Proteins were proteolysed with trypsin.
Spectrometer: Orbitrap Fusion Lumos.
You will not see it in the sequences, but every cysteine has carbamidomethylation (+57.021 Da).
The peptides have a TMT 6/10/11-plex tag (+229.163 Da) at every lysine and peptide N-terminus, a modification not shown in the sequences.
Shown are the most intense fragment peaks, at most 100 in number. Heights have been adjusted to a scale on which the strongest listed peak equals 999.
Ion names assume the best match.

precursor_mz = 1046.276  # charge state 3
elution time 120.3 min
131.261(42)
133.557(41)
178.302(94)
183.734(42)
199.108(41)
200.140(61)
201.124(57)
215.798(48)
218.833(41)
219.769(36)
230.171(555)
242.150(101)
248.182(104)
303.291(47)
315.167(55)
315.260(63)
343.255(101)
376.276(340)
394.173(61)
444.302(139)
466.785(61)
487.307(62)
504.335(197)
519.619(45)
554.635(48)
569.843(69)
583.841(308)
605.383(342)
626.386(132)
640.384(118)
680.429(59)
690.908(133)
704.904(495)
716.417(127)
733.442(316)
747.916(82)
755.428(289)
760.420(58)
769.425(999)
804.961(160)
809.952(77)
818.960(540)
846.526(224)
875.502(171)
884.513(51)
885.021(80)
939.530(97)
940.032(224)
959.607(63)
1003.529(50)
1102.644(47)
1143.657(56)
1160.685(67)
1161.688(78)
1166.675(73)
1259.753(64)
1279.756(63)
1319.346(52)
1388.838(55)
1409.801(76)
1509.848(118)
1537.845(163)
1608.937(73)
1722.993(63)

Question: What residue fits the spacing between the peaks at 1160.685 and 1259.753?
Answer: The gap equals 99.068 and corresponds to valine (V), which has a residue mass of 99.068.

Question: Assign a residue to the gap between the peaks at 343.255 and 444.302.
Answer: Peak-to-peak difference 101.047; matches threonine (T), residue mass 101.048.

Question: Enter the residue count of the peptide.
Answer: 24 amino acid residues.

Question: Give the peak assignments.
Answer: y1 (376.28) | y2 (504.34) | y3 (605.38) | y4 (733.44) | y5 (846.53) | y6 (959.61) | y8 (1160.69) | y9 (1259.75) | b1 (343.26) | b2 (444.30) | b9 (1166.68) | b9++ (583.84) | b10 (1279.76) | b10++ (640.38) | b11++ (704.90) | b12 (1537.85) | b12++ (769.43) | b13++ (818.96) | b14++ (875.50) | b15++ (939.53) | y2-NH3 (487.31) | y4-NH3 (716.42) | y8-NH3 (1143.66) | b4-NH3 (680.43) | b12-H2O++ (760.42) | b13-H2O++ (809.95) | a1 (315.26) | a12 (1509.85) | internal TP (199.11) | internal SL (201.12) | internal LQ (242.15) | internal NSL (315.17) | intact tag (230.17) | y8 M+1 (1161.69)

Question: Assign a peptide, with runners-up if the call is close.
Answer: LTPRPTAAELEEVLQVNSLIQTQK
Estimated probability: 0.99

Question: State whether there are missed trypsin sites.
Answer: No.

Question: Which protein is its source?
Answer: Extended synaptotagmin-1 (Esyt1, Q3U7R1), residues 755 to 778.